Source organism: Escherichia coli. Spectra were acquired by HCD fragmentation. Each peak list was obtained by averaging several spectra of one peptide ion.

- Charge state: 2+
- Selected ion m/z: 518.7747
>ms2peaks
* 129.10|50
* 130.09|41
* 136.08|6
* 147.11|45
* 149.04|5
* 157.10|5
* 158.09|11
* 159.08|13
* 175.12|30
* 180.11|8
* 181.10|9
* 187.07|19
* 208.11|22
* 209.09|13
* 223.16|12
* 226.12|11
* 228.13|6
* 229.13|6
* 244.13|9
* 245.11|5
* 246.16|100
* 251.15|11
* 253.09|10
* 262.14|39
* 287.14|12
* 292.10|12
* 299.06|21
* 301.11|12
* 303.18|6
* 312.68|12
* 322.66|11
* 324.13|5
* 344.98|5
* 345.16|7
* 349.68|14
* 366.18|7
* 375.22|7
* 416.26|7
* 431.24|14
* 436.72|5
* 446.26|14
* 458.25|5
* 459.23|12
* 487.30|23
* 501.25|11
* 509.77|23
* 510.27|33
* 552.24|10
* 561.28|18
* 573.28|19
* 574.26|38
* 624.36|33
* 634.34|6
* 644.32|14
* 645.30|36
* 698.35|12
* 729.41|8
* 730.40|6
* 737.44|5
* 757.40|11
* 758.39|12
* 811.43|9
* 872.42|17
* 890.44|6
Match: QPLHDALDK
Reliability: firm
Modified residues: none; Formula: C45H73N13O15; Monoisotopic mass: 1035.5349 Da; Share of listed intensity explained: 63%; Order taken from the database: Q1-P2
Identified fragments: y_1-18 129.10, y_1-17 130.09, y_1 147.11, int(DA-28) 159.08, int(DA) 187.07, b_2-18 208.11, b_2-17 209.09, int(LH-28) 223.16, b_2 226.12, y_2-18 244.13, y_2-17 245.11, int(LH) 251.15, int(HD) 253.09, y_2 262.14, b_5-18(2+) 287.14, b_6-18(2+) 322.66, int(HDA) 324.13, y_6(2+) 349.68, int(LHD) 366.18, y_3 375.22, b_8-18(2+) 436.72, y_4 446.26, b_4-18 458.25, b_4-17 459.23, precursor-18(2+) 509.77, precursor-17(2+) 510.27, y_5 561.28, b_5-18 573.28, b_5-17 574.26, b_6-18 644.32, b_6-17 645.30, y_6 698.35, b_7-18 757.40, b_7-17 758.39, y_7 811.43, b_8-18 872.42, b_8 890.44